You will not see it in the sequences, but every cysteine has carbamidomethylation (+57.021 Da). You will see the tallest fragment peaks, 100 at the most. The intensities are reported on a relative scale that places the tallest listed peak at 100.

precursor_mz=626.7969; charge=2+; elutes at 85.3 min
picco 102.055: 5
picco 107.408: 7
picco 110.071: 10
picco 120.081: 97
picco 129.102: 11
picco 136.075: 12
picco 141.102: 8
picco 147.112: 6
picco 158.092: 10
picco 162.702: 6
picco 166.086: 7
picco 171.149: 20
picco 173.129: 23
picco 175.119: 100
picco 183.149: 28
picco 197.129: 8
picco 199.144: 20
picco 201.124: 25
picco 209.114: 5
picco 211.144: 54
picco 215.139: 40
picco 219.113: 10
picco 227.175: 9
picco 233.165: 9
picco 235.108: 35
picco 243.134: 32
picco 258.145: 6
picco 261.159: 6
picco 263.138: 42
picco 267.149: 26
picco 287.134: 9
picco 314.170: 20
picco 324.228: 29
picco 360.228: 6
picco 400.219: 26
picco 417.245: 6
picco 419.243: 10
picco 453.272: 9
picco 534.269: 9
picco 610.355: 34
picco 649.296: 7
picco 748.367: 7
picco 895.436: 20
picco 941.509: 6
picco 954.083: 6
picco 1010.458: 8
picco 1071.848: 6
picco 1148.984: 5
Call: IEDFVDDMLR, 99%
Modifications: none
Elemental formula: C54H85N13O19S
Theoretical neutral mass: 1251.5805 Da
Share of listed intensity explained: 38%
Bond coverage: 7 of 9
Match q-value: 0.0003
Protein match: SWI/SNF chromatin-remodeling complex subunit SNF5 (SNF5, P18480)
Protein positions: 488-497
Taxon: Saccharomyces cerevisiae
Peak assignments: 175.119: y1 | 120.081: immonium F | 215.139: a2 | 243.134: b2 | 895.436: y7 | 419.243: y3 | 158.092: y1-NH3 | 534.269: y4 | 1010.458: y8 | 748.367: y6 | 649.296: y5 | 102.055: immonium E

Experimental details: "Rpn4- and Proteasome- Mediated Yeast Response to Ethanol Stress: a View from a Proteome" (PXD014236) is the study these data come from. Material from Saccharomyces cerevisiae was analysed. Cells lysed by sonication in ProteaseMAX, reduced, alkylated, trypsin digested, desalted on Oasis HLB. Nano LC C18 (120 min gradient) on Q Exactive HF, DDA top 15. Sample conditions: medium: YPD. Protein cleavage by trypsin. These spectra were measured on Q Exactive HF.